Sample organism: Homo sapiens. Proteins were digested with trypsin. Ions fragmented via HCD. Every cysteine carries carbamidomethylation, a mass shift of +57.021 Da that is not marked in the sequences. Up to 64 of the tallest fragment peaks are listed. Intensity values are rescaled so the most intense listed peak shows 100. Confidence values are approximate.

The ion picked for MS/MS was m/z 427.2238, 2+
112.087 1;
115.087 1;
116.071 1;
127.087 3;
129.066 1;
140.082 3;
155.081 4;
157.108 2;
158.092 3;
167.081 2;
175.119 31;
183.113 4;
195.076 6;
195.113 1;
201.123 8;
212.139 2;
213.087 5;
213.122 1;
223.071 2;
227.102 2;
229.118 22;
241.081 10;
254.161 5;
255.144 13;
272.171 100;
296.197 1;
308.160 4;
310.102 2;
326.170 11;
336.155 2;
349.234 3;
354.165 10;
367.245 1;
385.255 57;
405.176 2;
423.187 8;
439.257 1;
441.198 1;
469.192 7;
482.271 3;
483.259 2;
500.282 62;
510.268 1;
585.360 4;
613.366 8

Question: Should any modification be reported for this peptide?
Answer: Yes: cyclisation to pyroglutamate on the N-terminus.

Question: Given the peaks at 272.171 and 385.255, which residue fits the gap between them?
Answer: The residue matching the gap of 113.084 is leucine or isoleucine (L/I), residue mass 113.084.

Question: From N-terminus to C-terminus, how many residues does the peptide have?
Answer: Length: 7 residues.

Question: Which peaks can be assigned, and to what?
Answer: 175.119 = y1 +R, 272.171 = y2 +P, 385.255 = y3 +I, 500.282 = y4 +D, 613.366 = y5 +I, 241.081 = b2 +(-17.03)-QE, 354.165 = b3 +I, 469.192 = b4 +D, 157.108 = y1-H2O, 158.092 = y1-NH3, 254.161 = y2-H2O, 255.144 = y2-NH3, 367.245 = y3-H2O, 482.271 = y4-H2O, 483.259 = y4-NH3, 223.071 = b2-H2O, 336.155 = b3-H2O, 213.087 = a2, 326.170 = a3, 441.198 = a4, 201.123 = int. ID-CO, 229.118 = int. ID, 439.257 = int. IDIP, 112.087 = imm R-NH3

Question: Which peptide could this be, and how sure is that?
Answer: (-17.03)-QEIDIPR (99%)

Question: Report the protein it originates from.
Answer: Signal-transducing adaptor protein 1 (STAP1, Q9ULZ2), residues 217 to 223.